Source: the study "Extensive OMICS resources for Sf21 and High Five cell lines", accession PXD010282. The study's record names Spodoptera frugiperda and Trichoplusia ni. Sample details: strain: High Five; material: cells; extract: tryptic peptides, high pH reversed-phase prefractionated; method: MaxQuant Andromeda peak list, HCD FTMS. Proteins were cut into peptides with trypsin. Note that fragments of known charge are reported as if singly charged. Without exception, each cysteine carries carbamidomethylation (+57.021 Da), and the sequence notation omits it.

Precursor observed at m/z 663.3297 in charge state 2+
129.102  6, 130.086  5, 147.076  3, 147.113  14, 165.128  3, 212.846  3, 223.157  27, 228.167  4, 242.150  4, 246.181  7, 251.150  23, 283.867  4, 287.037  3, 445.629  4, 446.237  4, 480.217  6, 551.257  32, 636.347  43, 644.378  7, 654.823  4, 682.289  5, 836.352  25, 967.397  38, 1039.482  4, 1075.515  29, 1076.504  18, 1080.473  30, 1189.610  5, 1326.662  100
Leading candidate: HLDNDSPGMLVK
Match probability: 0.99
Mass error: +0.2 ppm; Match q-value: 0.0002; Protein match: BRISC complex subunit FAM175B-like (LOC113497959, A0A7E5VZ35); Position in protein: 305-316; Order not fixed by the main ion series: H1-L2, D3-N4, D5-S6, P7-G8
Assignments: 129.102 is y1-H2O, 130.086 is y1-NH3, 147.113 is y1, 223.157 is a2, 246.181 is y2, 251.150 is b2, 480.217 is b4, 644.378 is y6, 654.823 is p-NH3²⁺, 682.289 is b6, 836.352 is b8, 967.397 is b9, 1075.515 is y10, 1080.473 is b10